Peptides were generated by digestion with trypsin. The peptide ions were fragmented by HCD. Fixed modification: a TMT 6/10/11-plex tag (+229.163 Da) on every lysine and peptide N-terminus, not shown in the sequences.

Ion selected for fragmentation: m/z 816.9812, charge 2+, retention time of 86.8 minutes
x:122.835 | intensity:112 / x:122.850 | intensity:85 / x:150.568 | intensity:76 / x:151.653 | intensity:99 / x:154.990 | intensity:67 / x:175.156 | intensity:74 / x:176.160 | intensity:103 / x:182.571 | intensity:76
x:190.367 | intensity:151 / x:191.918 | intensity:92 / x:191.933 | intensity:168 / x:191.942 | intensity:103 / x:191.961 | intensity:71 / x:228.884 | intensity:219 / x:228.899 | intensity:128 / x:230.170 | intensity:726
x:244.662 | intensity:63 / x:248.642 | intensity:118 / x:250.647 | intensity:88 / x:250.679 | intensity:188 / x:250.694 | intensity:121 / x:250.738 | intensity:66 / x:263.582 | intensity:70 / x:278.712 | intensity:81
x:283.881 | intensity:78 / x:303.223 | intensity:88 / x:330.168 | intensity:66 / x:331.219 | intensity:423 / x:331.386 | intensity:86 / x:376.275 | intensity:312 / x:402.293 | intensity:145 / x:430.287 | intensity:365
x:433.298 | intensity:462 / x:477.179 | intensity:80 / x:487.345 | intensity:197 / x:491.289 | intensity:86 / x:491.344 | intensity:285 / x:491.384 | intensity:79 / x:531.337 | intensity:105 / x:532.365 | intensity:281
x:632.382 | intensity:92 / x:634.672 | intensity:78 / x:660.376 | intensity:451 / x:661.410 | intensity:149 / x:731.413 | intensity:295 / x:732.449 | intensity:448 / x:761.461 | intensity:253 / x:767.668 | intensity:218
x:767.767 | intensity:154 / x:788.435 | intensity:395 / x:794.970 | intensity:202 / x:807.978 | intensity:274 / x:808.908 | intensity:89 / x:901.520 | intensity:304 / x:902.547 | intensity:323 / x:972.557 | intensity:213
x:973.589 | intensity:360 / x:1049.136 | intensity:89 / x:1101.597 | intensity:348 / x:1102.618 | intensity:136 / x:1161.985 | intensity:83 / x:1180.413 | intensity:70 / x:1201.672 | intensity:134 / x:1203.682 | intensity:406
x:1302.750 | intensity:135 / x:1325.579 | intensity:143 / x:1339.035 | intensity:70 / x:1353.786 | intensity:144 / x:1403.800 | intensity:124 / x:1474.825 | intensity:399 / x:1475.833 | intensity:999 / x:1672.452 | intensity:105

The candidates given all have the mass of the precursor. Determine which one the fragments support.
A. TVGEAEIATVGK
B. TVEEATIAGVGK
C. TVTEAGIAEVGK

Candidate C, TVTEAGIAEVGK. b and y ions matched: 8 for A, 8 for B and 18 for C.

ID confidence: 0.99
Fragment matches:
230.17 → whole tag
433.30 → y(2)
660.38 → b(4)
732.45 → y(5)
331.22 → b(1)
1203.68 → y(10)
788.44 → b(6)
430.29 → b(2)
973.59 → y(8)
1101.60 → b(9)
902.55 → y(7)
376.28 → y(1)
901.52 → b(7)
731.41 → b(5)
532.37 → y(3)
807.98 → prec-H2O^2
972.56 → b(8)
661.41 → y(4)
402.29 → a(2)
1302.75 → y(11)
531.34 → b(3)
632.38 → a(4)
303.22 → a(1)
330.17 → int VTE